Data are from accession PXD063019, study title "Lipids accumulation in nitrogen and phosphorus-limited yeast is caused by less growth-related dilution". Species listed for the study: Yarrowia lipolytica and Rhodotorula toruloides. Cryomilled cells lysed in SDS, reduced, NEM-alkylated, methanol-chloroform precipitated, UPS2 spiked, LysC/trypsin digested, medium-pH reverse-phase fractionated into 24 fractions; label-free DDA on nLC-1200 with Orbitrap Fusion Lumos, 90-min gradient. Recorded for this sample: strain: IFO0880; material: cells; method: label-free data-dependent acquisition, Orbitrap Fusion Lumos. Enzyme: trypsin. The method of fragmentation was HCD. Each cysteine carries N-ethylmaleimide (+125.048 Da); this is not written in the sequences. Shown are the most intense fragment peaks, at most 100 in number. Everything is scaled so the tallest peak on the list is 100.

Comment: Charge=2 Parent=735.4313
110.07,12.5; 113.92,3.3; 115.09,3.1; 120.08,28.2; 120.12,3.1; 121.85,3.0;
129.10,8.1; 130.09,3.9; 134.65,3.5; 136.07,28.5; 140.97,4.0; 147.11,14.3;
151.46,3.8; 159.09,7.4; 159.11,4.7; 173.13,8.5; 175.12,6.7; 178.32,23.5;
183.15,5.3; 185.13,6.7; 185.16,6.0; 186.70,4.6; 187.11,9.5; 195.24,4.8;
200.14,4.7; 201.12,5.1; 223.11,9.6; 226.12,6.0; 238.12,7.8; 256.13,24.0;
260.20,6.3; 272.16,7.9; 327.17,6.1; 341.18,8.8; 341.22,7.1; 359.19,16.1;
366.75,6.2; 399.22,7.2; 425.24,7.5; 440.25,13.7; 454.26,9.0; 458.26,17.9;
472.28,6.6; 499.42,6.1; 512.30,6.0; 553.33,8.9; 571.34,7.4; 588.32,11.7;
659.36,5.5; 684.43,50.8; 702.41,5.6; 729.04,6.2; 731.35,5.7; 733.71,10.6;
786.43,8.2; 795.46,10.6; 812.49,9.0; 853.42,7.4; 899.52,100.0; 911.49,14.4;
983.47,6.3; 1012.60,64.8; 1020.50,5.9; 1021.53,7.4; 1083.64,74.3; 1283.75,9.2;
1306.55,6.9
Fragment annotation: 147.11 = y1; 260.20 = y2; 684.43 = y6; 812.49 = y7; 899.52 = y8; 1012.60 = y9; 1083.64 = y10; 1283.75 = y12; 187.11 = b2; 458.26 = b5; 571.34 = b6; 786.43 = b8; 129.10 = y1-H2O; 130.09 = y1-NH3; 795.46 = y7-NH3; 256.13 = b3-H2O; 440.25 = b5-H2O; 553.33 = b6-H2O; 159.11 = a2; 173.13 = int. SI-CO; 185.13 = int. IA; 201.12 = int. SI; 226.12 = int. QP; 272.16 = int. SIA; 359.19 = int. SSIA; 425.24 = int. PLDV
Matches: {"VSSIAISQPLDVIK": "high, 99%"}
Chemical formula: C66H116N16O21 | Share of listed intensity explained: 60% | Specificity: one end was not made by the enzyme | Order taken from the database: V1-S2, S3-I4, P9-V12